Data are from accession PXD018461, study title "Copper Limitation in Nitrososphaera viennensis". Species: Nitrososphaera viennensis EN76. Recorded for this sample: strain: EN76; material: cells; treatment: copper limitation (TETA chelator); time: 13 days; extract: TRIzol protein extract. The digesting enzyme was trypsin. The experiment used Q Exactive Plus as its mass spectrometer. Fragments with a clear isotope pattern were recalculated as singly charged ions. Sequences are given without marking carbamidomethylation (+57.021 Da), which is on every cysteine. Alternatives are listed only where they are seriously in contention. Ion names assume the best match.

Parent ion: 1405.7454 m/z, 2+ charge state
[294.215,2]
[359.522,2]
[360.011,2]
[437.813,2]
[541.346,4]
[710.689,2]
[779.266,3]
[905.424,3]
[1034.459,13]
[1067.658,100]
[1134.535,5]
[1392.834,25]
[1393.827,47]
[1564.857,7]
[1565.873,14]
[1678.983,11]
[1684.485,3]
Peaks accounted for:
y5 541.346
y10 1067.658
y13 +PLD 1392.834
y15 +GD 1564.857
b8 905.424
b9 +E 1034.459
Candidates: {"LFVEDTEAEVLGDPLDPKTTVGPLVR": 0.60, "something else": 0.40}